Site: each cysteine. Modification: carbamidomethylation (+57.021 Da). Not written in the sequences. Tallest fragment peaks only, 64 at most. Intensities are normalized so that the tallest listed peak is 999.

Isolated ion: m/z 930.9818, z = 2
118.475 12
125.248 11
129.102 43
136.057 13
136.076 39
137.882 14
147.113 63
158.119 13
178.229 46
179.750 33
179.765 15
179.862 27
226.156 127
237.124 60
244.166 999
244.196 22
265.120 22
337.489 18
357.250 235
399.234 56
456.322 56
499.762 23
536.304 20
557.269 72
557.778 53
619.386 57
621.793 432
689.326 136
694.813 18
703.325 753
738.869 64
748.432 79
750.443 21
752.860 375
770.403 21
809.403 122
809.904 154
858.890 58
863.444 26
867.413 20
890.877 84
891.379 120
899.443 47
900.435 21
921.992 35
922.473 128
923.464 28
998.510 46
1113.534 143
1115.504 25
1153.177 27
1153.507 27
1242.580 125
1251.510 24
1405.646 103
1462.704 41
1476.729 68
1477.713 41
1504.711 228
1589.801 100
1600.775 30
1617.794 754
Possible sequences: {"RIEHSFEVDEYVLPK": "99%"}
Modifications: none | Molecular formula: C85H129N21O26 | Calculated monoisotopic mass: 1859.9418 Da | Matched intensity: 83% | Cleavages seen: 11 of 14 | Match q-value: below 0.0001
Marked peaks: 129.102: y1-H2O; 136.076: imm. Y; 147.113: y1; 226.156: y2-H2O; 244.166: y2; 357.250: y3; 399.234: b3; 456.322: y4; 499.762: b8^2+; 536.304: b4; 557.269: b9^2+; 619.386: y5; 621.793: b10^2+; 694.813: b11-NH3^2+; 703.325: b11^2+; 748.432: y6; 752.860: b12^2+; 770.403: b6; 809.403: b13^2+; 809.904: b13^2+ iso1; 863.444: y7; 899.443: b7; 922.473: precursor-NH3^2+; 998.510: b8; 1113.534: b9; 1242.580: b10; 1405.646: b11; 1462.704: y12; 1504.711: b12; 1589.801: a13; 1600.775: b13-NH3; 1617.794: b13

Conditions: The protease here was trypsin. Instrument used: Orbitrap Fusion Lumos. Fragmentation used: HCD.